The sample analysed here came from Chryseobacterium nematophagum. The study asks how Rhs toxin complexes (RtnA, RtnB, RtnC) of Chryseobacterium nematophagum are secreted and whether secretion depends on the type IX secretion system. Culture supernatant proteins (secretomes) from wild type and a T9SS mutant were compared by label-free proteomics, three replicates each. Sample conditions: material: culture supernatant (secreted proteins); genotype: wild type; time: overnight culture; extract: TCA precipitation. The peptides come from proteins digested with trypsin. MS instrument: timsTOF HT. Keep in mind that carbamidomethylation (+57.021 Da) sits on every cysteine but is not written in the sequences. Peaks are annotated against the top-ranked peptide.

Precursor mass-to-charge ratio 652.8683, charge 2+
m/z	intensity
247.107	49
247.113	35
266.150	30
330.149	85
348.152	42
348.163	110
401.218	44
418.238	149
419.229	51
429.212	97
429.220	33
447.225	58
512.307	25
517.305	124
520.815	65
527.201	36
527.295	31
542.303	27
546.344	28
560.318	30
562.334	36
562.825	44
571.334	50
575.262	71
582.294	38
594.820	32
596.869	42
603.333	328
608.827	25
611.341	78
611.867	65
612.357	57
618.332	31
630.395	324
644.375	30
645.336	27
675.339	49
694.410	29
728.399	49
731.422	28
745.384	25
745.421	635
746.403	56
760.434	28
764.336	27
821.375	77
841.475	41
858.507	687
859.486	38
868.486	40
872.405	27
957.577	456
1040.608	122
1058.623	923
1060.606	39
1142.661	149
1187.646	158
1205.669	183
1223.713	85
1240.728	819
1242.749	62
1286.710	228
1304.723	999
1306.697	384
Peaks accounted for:
- b2, 247.113
- b3-H2O, 330.149
- b3, 348.163
- y3-NH3, 401.218
- y3, 418.238
- b4-H2O, 429.220
- b4, 447.225
- y4, 517.305
- y9-H2O(2+), 520.815
- b5-H2O, 542.303
- b5, 560.318
- y10-CH4SO(2+), 571.334
- y10-NH3(2+), 594.820
- y10(2+), 603.333
- b6-CH4SO, 611.341
- y5, 630.395
- b6, 675.339
- y6-NH3, 728.399
- y6, 745.421
- y7-NH3, 841.475
- y7, 858.507
- y8, 957.577
- y9-H2O, 1040.608
- y9, 1058.623
- y10-H2O, 1187.646
- y10, 1205.669
- p, 1304.723
Candidate: VM[Oxidation]TVLDIVKDR 99%
Chemical formula: C56H101N15O18S | Monoisotopic mass: 1303.7170 Da | Explained intensity: 66% | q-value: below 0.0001 | Observed mass: 1303.722 Da